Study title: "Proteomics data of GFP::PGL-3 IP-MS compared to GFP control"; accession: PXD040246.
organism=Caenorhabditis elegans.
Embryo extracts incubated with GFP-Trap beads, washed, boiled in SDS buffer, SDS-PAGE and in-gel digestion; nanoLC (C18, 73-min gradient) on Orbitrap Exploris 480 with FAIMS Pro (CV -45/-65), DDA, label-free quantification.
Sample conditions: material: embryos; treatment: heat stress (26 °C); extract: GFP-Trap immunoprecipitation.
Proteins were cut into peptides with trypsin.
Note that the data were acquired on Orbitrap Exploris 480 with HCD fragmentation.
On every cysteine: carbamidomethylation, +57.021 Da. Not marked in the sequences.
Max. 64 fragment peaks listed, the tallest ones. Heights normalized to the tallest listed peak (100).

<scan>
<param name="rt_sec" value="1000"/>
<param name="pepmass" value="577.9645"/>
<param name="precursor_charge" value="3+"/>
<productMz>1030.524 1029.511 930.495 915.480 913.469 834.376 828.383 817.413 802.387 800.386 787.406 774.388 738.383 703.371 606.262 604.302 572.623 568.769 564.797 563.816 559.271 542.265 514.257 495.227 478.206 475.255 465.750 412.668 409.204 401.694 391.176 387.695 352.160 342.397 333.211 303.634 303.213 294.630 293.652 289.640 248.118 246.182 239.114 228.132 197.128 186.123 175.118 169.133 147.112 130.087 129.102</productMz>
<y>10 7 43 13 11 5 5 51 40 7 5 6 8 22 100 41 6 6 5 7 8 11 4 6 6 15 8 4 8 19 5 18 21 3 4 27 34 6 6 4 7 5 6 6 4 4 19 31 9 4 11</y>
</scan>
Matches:
1. RSM[Oxidation]SQPVLNVEGDKR (99%)
Mods: oxidation on M3 | Elemental formula: C70H122N24O25S | Theoretical neutral mass: 1730.8734 Da | Error: -1.0 ppm | Bond coverage: 11 of 14 | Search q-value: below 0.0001 | Source protein: Spindle-defective protein 5 (spd-5, P91349) | Residues: 22-36 | Order taken from the database: R1-M3, G12-D13
Ions assigned: {"169.13": "internal PV-CO", "175.12": "y1", "197.13": "internal PV", "228.13": "internal LN", "293.65": "y5-H2O^2", "294.63": "b5-H2O^2", "303.21": "y2", "303.63": "b5^2", "352.16": "b6^2", "391.18": "b3", "401.69": "b7^2", "409.20": "y7^2", "465.75": "y8^2", "475.26": "y4", "478.21": "b4", "542.27": "b5-CH4SO", "563.82": "y10^2", "564.80": "b10^2", "604.30": "y5", "606.26": "b5", "703.37": "y6", "738.38": "b7-CH4SO", "774.39": "a7", "800.39": "y7-NH3", "802.39": "b7", "817.41": "y7", "913.47": "y8-NH3", "915.48": "b8", "930.50": "y8", "1029.51": "b9"}